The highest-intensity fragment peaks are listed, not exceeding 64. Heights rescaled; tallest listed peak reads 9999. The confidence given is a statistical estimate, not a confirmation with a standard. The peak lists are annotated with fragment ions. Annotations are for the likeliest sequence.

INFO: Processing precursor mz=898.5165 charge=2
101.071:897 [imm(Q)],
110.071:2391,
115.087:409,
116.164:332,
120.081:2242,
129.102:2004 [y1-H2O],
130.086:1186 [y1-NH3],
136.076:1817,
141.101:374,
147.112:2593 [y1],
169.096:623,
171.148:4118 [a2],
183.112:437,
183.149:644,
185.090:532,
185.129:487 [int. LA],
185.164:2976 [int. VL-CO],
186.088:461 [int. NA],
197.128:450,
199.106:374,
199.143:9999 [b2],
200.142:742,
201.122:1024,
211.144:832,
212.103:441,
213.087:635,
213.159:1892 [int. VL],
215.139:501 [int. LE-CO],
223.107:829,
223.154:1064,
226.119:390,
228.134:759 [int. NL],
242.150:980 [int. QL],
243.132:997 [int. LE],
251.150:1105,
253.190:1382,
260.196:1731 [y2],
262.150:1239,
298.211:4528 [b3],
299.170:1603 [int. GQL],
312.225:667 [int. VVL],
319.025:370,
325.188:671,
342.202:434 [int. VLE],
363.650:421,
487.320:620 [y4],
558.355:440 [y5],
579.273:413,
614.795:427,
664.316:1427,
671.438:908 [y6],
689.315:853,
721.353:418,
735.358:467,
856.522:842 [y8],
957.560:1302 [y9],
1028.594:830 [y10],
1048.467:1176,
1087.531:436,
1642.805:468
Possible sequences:
1. VVVLENNATGQLANLIK - near certain, 99%
Chemical formula: C79H138N22O25; Cleavages seen: 10 of 16; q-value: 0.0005; Measured neutral mass: 1795.018 Da; Residues whose order the peaks leave open: L4-N7, G10-Q11, N14-L15

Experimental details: Protease used: trypsin. Tandem mass spectra were obtained on Q Exactive. Peaks come from MaxQuant's processed lists, in which most multiply charged fragments are given as 1+.